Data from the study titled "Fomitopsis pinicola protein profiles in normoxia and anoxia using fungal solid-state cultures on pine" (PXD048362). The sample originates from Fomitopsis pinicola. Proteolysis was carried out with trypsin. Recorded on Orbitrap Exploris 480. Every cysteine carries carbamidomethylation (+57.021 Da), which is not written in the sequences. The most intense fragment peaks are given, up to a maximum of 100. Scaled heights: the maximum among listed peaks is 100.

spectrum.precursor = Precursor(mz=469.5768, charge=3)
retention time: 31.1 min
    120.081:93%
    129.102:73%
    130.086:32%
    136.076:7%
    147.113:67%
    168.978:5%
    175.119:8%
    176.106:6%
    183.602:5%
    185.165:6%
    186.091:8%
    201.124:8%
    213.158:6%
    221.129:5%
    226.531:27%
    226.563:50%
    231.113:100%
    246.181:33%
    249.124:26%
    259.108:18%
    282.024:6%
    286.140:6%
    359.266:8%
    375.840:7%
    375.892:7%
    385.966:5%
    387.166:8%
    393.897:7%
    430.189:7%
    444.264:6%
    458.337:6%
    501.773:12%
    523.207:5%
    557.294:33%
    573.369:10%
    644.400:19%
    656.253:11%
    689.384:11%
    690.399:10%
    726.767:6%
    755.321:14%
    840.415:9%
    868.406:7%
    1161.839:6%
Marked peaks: 120.081 = immonium F, 129.102 = y1-H2O, 130.086 = y1-NH3, 147.113 = y1, 185.165 = internal-VI-CO, 213.158 = internal-VI, 246.181 = y2, 249.124 = a2, 259.108 = b2-H2O, 286.140 = internal-ADV, 359.266 = y3, 387.166 = b3-H2O, 444.264 = y8++, 458.337 = y4, 501.773 = y9++, 557.294 = y10-NH3++, 573.369 = y5, 644.400 = y6
First choice: EFQDDKADVIVK (confident, 99%)
Formula: C62H99N15O22
Calculated monoisotopic mass: 1405.7089 Da
Precursor mass error: -0.2 ppm
Share of listed intensity explained: 57%
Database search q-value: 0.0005
Protein: Eukaryotic translation initiation factor 4C (FOMPIDRAFT_1120317, S8EDT6)
Precursor neutral mass: 1405.709 Da